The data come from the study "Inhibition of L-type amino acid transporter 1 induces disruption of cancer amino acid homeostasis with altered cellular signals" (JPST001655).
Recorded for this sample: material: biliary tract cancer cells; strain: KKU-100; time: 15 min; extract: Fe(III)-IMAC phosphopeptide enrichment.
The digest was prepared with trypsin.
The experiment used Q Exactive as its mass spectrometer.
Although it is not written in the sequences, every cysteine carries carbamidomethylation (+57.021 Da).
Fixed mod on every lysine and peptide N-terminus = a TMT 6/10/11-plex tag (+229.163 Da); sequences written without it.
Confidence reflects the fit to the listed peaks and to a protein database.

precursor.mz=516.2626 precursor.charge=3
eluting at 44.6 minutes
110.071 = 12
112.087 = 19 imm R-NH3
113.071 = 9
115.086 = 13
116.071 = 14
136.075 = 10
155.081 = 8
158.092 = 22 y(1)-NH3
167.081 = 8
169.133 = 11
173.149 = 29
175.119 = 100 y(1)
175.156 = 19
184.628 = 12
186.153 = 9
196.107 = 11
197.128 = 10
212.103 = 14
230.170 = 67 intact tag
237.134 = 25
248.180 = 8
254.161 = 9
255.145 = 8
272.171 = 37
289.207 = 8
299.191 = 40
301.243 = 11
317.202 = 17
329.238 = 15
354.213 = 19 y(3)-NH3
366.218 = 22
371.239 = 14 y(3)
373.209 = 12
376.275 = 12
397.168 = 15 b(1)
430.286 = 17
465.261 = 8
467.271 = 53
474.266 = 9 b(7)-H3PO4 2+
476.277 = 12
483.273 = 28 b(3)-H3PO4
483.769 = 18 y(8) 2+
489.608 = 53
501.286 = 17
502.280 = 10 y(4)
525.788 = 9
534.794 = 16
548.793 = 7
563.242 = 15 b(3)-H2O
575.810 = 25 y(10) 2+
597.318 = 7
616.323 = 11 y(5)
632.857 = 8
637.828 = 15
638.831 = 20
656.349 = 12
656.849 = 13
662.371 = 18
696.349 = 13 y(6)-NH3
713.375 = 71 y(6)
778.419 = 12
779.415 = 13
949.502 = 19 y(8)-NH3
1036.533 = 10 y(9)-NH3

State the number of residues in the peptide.
The peptide is 11 residues long.

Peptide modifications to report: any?
Yes. Modification entry: phosphorylation on S1.

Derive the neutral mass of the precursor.
Mass (neutral) 1545.766 Da, computed as (m/z − 1.00728) × 3.

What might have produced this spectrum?
S[Phospho]PSPRPNMPVR
Probability: 90%
Lower-ranked matches: S[Phospho]PSPRPNMVPR (prob. 5%)
Two adjacent residues could be the other way round.

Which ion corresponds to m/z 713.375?
m/z 713.375: y(6), the last 6 residues (PNMPVR), charge 1+.

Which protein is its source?
3'-5' RNA helicase YTHDC2 (YTHDC2, Q9H6S0), residues 1279 to 1289.

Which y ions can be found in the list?
y1, y3, y4, y5, y6, y8 and y10.

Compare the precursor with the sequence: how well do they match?
The calculated m/z comes out at 516.2636, for an error of -1.9 ppm.